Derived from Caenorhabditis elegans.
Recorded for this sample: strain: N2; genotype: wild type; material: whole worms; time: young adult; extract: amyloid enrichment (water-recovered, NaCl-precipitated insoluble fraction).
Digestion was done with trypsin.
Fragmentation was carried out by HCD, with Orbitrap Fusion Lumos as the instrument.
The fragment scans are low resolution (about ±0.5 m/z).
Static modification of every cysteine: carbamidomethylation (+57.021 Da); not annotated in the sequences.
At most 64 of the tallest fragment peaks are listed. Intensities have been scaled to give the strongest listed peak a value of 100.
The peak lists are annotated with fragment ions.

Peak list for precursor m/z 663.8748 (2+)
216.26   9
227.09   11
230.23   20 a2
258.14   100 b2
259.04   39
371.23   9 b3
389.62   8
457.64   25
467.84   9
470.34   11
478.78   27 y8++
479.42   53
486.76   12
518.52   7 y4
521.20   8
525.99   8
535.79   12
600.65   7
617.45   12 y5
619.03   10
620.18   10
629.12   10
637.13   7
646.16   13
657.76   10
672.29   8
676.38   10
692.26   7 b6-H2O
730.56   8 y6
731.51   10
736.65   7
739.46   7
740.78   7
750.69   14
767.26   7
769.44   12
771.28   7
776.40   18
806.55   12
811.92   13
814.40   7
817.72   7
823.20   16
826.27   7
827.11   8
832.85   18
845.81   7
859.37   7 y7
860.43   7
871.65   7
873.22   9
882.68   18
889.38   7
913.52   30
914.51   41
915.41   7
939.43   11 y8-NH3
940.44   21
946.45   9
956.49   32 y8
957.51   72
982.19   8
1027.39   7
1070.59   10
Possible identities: {"AWLPELVEK(carb)AK": "likely", "AWLPELVEKAK(carb)": "long shot"}
Species: Caenorhabditis elegans